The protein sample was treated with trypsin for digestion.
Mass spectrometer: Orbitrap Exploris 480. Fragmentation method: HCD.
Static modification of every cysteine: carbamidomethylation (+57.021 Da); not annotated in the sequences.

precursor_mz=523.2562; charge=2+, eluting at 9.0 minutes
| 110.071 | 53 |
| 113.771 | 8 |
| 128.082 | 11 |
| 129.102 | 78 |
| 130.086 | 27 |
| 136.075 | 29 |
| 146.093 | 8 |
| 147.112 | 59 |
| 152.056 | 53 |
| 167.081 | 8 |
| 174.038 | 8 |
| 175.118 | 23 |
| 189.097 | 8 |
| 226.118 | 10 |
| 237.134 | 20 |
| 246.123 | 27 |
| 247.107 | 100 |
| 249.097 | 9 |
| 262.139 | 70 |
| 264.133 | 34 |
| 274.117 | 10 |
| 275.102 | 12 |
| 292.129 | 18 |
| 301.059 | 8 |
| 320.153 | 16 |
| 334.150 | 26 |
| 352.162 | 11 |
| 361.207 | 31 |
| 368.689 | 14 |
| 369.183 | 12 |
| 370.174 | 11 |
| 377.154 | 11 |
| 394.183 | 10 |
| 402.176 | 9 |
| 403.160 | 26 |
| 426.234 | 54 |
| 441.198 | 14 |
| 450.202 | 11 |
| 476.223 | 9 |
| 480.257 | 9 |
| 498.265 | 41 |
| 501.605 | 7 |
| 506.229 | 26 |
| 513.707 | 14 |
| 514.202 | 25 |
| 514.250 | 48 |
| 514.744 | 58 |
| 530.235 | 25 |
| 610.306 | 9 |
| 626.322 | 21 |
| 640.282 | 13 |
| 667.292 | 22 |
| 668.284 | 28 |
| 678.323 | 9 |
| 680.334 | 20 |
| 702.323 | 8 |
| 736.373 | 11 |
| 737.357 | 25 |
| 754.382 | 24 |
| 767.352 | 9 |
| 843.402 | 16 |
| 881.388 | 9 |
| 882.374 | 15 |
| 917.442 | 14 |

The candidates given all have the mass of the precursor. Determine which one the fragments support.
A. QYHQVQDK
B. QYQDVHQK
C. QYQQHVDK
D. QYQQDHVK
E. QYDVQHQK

Choose C, QYQQHVDK. Matched b and y ions by option: 6 for A, 6 for B, 9 for C, 7 for D and 6 for E.

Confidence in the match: very high, 99%
Fragment assignments: 110.071 is immonium H | 129.102 is y1-H2O | 130.086 is y1-NH3 | 136.075 is immonium Y | 147.112 is y1 | 237.134 is internal-HV | 262.139 is y2 | 264.133 is a2 | 274.117 is b2-H2O | 275.102 is b2-NH3 | 292.129 is b2 | 334.150 is b5-H2O^2 | 352.162 is internal-HVD | 361.207 is y3 | 368.689 is y6-H2O^2 | 369.183 is y6-NH3^2 | 394.183 is internal-QQH | 402.176 is b3-H2O | 403.160 is b3-NH3 | 441.198 is b7-H2O^2 | 450.202 is b7^2 | 480.257 is y4-H2O | 498.265 is y4 | 514.250 is precursor-H2O^2 | 514.744 is precursor-NH3^2 | 530.235 is b4-H2O | 626.322 is y5 | 667.292 is b5-H2O | 736.373 is y6-H2O | 737.357 is y6-NH3 | 754.382 is y6 | 881.388 is b7-H2O | 882.374 is b7-NH3 | 917.442 is y7